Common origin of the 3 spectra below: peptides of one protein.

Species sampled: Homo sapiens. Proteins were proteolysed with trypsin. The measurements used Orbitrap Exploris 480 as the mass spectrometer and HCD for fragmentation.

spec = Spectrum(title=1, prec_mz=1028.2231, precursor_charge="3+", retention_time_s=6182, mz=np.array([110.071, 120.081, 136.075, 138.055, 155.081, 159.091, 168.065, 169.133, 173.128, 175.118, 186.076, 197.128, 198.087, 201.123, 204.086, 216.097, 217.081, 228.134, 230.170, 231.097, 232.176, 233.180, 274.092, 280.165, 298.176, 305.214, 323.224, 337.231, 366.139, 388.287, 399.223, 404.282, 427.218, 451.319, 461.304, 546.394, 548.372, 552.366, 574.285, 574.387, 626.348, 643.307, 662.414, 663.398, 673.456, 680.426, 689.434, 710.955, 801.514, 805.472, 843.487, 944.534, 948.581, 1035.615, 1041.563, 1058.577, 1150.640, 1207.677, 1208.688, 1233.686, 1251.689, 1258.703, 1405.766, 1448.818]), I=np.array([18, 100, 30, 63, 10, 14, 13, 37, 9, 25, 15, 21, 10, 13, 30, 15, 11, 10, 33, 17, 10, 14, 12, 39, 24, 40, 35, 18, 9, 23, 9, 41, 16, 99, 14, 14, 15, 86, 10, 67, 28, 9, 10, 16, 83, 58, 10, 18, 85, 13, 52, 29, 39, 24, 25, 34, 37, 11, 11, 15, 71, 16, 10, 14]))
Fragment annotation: 451.319 [y1] | 552.366 [y2] | 680.426 [y3] | 843.487 [y4] | 944.534 [y5] | 1058.577 [y6] | 1258.703 [y8] | 1405.766 [y9] | 404.282 [b1] | 461.304 [b2] | 574.387 [b3] | 673.456 [b4] | 801.514 [b5] | 948.581 [b6] | 1035.615 [b7] | 1150.640 [b8] | 1251.689 [b9] | 662.414 [y3-H2O] | 663.398 [y3-NH3] | 1233.686 [b9-H2O] | 546.394 [a3] | 169.133 [internal PV-CO] | 173.128 [internal VT-CO] | 197.128 [internal PV] | 198.087 [internal NT-H2O] | 201.123 [internal VT] | 216.097 [internal NT] | 217.081 [internal DT] | 228.134 [internal VQ] | 231.097 [internal TE] | 280.165 [internal TPV-H2O] | 298.176 [internal TPV] | 399.223 [internal TPVT] | 427.218 [internal PVTE] | 574.285 [internal PVTEF] | 120.081 [immonium F] | 136.075 [immonium Y] | 305.214 [cleaved tag]
Hits:
1) (tmtpro)-VGLVQFSDTPVTEFSLNTYQTK(tmtpro) (0.99)

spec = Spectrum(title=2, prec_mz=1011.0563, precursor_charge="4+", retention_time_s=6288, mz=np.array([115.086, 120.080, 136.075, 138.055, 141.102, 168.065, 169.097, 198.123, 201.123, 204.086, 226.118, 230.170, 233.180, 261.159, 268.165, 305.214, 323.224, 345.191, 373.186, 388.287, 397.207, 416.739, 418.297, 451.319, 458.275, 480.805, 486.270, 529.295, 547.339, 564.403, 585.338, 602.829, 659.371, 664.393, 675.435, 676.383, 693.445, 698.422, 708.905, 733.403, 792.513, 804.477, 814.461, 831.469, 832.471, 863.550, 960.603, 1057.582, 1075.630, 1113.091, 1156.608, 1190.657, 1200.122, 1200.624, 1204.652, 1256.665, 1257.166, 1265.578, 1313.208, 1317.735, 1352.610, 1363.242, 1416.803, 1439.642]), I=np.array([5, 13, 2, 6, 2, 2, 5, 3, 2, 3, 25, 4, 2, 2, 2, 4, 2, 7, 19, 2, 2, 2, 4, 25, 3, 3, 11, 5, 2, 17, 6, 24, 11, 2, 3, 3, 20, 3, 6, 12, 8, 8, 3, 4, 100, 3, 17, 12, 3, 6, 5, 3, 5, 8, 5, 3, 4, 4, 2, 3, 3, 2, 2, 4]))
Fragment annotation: 451.319 [y1] | 564.403 [y2] | 693.445 [y3] | 792.513 [y4] | 863.550 [y5] | 960.603 [y6] | 480.805 [y6²⁺] | 1075.630 [y7] | 1190.657 [y8] | 1113.091 [y15²⁺] | 1156.608 [y16²⁺] | 1200.122 [y17²⁺] | 1256.665 [y18²⁺] | 1313.208 [y19²⁺] | 418.297 [b1] | 547.339 [b2] | 676.383 [b3] | 733.403 [b4] | 832.471 [b5] | 1057.582 [b7] | 1204.652 [b8] | 1317.735 [b9] | 1416.803 [b10] | 675.435 [y3-H2O] | 814.461 [b5-H2O] | 804.477 [a5] | 141.102 [internal PA-CO] | 169.097 [internal PA] | 198.123 [internal PQ-CO] | 201.123 [internal IS] | 226.118 [internal PQ] | 261.159 [internal FL] | 268.165 [internal PAV] | 373.186 [internal PQF] | 397.207 [internal PAVE] | 486.270 [internal PQFL] | 585.338 [internal PQFLV] | 664.393 [internal SSGK(tmtpro)] | 698.422 [internal PQFLVL] | 120.080 [immonium F] | 305.214 [cleaved tag] | 1200.624 [y17²⁺ isotope] | 1257.166 [y18²⁺ isotope]
Hits:
1) (tmtpro)-IEEGVPQFLVLISSGK(tmtpro)SDDEVDDPAVELK(tmtpro) (0.99)

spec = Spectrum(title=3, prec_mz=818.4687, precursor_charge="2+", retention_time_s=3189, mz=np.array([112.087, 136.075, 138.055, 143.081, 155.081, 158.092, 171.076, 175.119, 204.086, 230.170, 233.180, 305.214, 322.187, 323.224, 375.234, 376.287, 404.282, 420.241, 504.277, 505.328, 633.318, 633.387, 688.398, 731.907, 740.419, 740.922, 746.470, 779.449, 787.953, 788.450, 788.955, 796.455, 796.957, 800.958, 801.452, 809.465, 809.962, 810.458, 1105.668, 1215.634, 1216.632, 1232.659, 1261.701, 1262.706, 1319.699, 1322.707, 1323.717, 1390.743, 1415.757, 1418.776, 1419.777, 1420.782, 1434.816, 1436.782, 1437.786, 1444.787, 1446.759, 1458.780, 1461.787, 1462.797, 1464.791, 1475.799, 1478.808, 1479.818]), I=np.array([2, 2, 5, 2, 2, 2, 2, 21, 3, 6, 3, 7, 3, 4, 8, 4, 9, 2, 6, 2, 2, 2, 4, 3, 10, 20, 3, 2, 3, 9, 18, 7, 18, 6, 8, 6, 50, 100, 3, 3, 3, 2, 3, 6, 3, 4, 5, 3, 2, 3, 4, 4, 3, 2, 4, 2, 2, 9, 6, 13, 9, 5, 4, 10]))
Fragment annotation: 175.119 [y1] | 375.234 [y3] | 504.277 [y4] | 633.318 [y5] | 1232.659 [y10] | 404.282 [b1] | 505.328 [b2] | 633.387 [b3] | 746.470 [b4] | 1261.701 [b8] | 158.092 [y1-NH3] | 1215.634 [y10-NH3] | 1444.787 [b10-NH3] | 376.287 [a1] | 809.465 [prec-H2O²⁺] | 809.962 [prec-NH3²⁺] | 112.087 [immonium R-NH3] | 305.214 [cleaved tag] | 1216.632 [y10-NH3 isotope]
Hits:
1) (tmtpro)-VTQLTREELSR (0.99)

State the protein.
Collagen alpha-3(VI) chain (COL6A3, P12111).